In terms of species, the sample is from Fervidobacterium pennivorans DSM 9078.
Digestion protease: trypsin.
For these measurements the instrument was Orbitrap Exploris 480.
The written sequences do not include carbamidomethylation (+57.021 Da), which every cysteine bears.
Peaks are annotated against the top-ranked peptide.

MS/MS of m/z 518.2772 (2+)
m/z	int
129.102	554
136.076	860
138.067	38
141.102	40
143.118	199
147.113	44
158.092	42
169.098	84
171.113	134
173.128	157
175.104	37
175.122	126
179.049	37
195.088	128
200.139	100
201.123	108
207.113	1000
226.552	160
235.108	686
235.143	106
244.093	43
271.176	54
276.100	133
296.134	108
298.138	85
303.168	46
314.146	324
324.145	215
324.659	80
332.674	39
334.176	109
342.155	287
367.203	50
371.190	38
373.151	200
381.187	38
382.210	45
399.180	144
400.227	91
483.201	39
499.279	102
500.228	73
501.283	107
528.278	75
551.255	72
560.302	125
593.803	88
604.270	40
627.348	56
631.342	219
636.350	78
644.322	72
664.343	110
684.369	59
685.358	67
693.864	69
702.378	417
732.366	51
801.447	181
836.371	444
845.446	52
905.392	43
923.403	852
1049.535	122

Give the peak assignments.
y(3) at 303.168; y(5) at 560.302; y(6) at 631.342; y(7) at 702.378; y(8) at 801.447; b(2) at 235.108; b(3) at 334.176; y(7)-H2O at 684.369; y(7)-NH3 at 685.358; a(2) at 207.113; AAK internal at 271.176; Imm-Y at 136.076

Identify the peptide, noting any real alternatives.
AYVAAKEQGV (confidence 99%)

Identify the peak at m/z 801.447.
m/z: 801.447 | Ion: y(8) | Description: the last 8 residues (VAAKEQGV), charge 1+

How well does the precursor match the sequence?
Error in ppm: +0.2 (calculated m/z 518.2771).

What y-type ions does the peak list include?
y3, y5, y6, y7 and y8.

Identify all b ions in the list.
b2 and b3.